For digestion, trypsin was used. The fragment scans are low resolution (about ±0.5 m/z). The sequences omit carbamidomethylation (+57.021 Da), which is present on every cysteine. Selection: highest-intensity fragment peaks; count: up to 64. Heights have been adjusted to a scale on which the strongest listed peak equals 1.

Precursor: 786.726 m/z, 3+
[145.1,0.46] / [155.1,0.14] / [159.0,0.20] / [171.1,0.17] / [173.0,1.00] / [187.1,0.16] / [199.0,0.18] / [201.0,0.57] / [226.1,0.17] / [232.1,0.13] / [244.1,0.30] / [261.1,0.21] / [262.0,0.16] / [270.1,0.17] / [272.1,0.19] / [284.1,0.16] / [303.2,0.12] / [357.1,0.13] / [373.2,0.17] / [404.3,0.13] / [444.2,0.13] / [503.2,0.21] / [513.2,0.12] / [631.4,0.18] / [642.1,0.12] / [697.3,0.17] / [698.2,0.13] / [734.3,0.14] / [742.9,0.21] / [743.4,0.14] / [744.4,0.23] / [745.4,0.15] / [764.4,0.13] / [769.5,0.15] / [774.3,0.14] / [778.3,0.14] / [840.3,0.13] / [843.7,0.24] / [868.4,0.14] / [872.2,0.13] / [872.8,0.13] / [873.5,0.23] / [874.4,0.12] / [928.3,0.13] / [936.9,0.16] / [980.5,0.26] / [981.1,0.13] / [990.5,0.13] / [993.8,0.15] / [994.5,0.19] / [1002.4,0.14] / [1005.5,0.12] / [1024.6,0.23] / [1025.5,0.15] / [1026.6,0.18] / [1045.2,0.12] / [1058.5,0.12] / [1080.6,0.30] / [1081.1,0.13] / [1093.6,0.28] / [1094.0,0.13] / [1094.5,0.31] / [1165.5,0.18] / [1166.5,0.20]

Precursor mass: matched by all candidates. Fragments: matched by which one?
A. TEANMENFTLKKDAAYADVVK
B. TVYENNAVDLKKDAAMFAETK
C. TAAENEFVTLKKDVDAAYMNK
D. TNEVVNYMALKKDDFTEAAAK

C fits best.

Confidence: 0.99
Peaks accounted for:
173.0 → b2
145.1 → a2
244.1 → b3
1093.6 → y19++
261.1 → y2
1026.6 → y9
373.2 → b4
697.3 → y6
226.1 → b3-H2O
993.8 → y17++
155.1 → b2-H2O
872.2 → y15++
642.1 → y11++